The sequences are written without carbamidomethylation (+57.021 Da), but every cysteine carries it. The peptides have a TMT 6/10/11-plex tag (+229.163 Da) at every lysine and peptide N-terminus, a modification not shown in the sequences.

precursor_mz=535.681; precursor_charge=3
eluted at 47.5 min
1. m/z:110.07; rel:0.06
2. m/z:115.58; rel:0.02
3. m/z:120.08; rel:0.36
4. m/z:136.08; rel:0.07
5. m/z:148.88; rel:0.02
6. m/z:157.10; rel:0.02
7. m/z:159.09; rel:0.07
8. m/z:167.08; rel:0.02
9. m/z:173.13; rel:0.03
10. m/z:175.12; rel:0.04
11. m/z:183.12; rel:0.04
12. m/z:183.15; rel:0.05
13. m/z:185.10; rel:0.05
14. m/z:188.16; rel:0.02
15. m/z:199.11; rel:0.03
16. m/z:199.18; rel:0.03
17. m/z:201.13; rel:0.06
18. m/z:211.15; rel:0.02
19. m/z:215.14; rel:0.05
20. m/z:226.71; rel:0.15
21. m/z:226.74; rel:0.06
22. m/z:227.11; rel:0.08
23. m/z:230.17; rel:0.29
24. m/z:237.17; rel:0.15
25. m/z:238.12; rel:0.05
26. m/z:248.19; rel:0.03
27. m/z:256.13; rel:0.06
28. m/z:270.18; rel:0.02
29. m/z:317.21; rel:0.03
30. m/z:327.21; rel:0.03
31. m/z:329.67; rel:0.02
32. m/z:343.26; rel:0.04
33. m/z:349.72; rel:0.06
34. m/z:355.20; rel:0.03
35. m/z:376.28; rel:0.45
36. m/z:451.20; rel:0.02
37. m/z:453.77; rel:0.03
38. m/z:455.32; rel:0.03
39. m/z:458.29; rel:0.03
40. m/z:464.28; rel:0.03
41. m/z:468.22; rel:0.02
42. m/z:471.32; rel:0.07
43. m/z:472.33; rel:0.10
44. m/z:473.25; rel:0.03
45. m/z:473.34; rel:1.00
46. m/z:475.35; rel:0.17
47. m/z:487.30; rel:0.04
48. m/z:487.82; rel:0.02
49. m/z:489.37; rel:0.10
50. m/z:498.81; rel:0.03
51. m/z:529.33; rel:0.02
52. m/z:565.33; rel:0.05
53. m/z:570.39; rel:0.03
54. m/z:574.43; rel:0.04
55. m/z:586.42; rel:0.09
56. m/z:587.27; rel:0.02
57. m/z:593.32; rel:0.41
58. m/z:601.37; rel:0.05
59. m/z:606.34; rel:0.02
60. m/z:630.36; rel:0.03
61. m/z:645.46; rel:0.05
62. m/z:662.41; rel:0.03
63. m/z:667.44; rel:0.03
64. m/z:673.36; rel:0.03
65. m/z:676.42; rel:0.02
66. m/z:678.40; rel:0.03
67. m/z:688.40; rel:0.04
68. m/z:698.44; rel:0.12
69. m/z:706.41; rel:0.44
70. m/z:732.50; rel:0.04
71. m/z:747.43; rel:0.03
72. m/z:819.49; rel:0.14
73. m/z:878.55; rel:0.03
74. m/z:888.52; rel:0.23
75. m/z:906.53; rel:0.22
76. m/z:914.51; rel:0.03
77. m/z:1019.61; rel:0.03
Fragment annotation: 376.28 [y1]; 473.34 [y2]; 237.17 [y2++]; 586.42 [y3]; 317.21 [b1]; 464.28 [b2]; 593.32 [b3]; 706.41 [b4]; 819.49 [b5]; 906.53 [b6]; 1019.61 [b7]; 455.32 [y2-H2O]; 688.40 [b4-H2O]; 888.52 [b6-H2O]; 565.33 [a3]; 678.40 [a4]; 173.13 [internal LS-CO]; 183.12 [internal LS-H2O]; 183.15 [internal LP-CO]; 201.13 [internal LS]; 211.15 [internal LP]; 120.08 [F immonium]; 230.17 [whole tag]
Possible sequences:
1. SFELLSLLPK - confident, 99%
Molecular formula: C71[13C]8H131N13[15N]2O19; Explained intensity: 63%; Bonds covered: 9 of 9; Stretches of unproven order: none

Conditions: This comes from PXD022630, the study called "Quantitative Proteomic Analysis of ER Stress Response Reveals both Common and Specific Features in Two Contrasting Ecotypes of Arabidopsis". Material from Arabidopsis thaliana was analysed. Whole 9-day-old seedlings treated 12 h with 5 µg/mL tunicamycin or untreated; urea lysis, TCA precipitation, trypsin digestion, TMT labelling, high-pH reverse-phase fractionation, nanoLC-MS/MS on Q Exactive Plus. Recorded for this sample: material: whole seedlings. Protease: trypsin. Fragment ions were generated by HCD.